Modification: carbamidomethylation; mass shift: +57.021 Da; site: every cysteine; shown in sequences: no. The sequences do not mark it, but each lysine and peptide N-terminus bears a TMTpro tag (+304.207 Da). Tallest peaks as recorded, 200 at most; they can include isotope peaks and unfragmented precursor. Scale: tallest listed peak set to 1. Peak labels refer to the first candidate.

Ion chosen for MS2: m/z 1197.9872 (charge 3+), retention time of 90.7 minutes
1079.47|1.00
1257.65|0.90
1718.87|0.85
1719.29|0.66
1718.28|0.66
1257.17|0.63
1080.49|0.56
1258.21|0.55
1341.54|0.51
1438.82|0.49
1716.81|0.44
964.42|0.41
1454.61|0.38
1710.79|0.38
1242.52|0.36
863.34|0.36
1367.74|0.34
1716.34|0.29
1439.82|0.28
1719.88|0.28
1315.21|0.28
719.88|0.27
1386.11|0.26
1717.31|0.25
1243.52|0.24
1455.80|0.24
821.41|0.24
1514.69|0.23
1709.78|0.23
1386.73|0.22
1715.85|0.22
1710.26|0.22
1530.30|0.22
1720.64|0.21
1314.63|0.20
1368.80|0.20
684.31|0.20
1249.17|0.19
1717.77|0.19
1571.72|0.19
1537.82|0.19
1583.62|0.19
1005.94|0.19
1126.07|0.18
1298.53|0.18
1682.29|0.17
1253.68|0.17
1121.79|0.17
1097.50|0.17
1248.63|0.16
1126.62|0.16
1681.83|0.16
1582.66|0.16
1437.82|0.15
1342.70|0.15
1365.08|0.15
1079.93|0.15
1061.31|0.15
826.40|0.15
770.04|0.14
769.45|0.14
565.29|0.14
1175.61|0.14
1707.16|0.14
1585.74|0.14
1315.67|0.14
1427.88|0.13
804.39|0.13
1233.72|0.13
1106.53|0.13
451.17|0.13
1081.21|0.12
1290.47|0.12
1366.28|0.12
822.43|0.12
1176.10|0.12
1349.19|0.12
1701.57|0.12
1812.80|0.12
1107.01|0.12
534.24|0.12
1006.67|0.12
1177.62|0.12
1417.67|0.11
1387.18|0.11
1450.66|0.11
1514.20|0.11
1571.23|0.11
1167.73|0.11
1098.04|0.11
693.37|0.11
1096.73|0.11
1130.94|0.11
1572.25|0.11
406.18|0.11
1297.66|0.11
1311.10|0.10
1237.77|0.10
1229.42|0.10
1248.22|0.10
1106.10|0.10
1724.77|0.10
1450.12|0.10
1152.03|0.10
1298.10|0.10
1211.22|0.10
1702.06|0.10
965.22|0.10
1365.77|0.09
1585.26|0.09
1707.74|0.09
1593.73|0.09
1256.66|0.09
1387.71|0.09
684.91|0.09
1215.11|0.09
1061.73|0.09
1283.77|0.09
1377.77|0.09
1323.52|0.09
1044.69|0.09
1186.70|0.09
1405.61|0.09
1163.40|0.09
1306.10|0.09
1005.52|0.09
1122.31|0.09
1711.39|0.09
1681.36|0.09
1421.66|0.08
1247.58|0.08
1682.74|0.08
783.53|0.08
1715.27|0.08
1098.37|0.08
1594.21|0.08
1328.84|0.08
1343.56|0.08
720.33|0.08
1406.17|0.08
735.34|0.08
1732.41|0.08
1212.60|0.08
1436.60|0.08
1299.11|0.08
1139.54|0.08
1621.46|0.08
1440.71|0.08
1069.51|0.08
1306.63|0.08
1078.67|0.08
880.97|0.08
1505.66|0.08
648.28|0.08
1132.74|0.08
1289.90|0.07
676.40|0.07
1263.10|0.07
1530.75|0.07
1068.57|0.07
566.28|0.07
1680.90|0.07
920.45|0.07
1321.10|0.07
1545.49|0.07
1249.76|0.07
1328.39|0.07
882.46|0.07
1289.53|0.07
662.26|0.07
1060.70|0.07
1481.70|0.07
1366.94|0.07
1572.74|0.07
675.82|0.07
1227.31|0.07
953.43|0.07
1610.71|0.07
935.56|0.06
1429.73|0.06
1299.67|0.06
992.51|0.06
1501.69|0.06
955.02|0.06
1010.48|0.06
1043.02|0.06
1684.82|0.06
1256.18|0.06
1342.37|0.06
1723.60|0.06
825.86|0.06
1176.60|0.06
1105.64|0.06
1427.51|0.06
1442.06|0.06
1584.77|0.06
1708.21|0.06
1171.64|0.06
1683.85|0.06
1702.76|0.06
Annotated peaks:
  1079.47 b8
  1257.65 y16 2+
  1341.54 b10
  1438.82 y7
  964.42 b7
  1454.61 b11
  1242.52 b9
  863.34 b6
  1367.74 y6
  1439.82 y7 isotope
  1386.11 b20 2+
  1243.52 b9 isotope
  1455.80 b11 isotope
  821.41 y4
  1314.63 y17 2+
  1368.80 y6 isotope
  1537.82 y8
  1583.62 b12 isotope
  1126.07 y14 2+
  1253.68 y5
  1582.66 b12
  1365.08 y18 2+
  565.29 y2
  1175.61 y15 2+
  804.39 y4-NH3
  451.17 y1
  822.43 y4 isotope
  1812.80 b14
  534.24 b2
  1514.20 b22 2+
  1571.23 b23 2+
  693.37 y3
  406.18 b1
  1450.12 b21 2+
  1593.73 y23 2+
  1005.52 y12 2+
  735.34 b5
  1436.60 b11-H2O
  1069.51 y13 2+
  648.28 b4
  676.40 y3-NH3
  1068.57 b17-H2O 2+
  955.02 y11 2+
  1342.37 b10 isotope
Ranked matches: {"TQGGSQTN[Deamidated]YVLQTEELVANKQQNK": "firm, 98%"}
Formula: C136[13C]21H258N36[15N]6O52
Share of listed intensity explained: 32%
Observed mass: 3590.940 Da
Order not shown by the fragments: E15-L16

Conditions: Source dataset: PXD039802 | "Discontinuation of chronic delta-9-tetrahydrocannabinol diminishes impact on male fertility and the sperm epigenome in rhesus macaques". Organism(s): Macaca mulatta. Recorded for this sample: run type: fraction series; material: seminal fluid; mixed conditions: pre-THC, moderate THC, heavy THC and post-discontinuation samples plus pooled reference. enzyme=trypsin. The spectra were recorded on Orbitrap Fusion. MS2 resolution: low (0.5 m/z tolerance).